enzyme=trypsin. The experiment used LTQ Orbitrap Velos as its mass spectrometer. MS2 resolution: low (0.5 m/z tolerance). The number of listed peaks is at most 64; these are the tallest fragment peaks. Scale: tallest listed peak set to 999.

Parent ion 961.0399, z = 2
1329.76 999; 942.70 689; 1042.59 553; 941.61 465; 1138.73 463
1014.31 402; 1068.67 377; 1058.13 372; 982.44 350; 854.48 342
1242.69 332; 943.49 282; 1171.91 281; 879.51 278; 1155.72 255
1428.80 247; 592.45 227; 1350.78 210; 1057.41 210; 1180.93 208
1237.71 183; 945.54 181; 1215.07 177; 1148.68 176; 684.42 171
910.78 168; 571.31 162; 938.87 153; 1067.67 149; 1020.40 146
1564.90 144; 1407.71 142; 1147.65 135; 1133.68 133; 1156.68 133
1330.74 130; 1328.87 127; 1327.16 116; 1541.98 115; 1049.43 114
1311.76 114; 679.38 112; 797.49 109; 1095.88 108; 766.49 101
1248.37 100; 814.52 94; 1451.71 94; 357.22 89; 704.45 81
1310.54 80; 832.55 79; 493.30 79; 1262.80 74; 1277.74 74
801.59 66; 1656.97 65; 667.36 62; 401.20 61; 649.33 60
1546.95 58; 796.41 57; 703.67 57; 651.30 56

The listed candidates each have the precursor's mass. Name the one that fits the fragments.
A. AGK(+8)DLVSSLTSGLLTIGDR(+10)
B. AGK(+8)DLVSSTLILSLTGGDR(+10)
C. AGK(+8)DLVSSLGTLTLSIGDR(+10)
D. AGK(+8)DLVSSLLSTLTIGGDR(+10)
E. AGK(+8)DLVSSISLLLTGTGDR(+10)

AGK(+8)DLVSSLTSGLLTIGDR(+10), listed as A. Matched b and y ions: 23 for A, 14 for B, 15 for C, 15 for D and 15 for E.

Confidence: 99%
Explained peaks: y3+ 357.22, b5+ 493.30, y5+ 571.31, b6+ 592.45, a7+ 651.30, y6-NH3+ 667.36, b7+ 679.38, y6+ 684.42, b8+ 766.49, y7+ 797.49, y8+ 854.48, b9+ 879.51, y9+ 941.61, y10+ 1042.59, b11+ 1067.67, y11+ 1155.72, y11+ M+1 1156.68, b13+ 1237.71, y12+ 1242.69, y13-H2O+ 1311.76, y13+ 1329.76, y13+ M+1 1330.74, b14+ 1350.78, y14+ 1428.80, b15+ 1451.71, y15+ 1541.98, b16-H2O+ 1546.95, b16+ 1564.90, y16+ 1656.97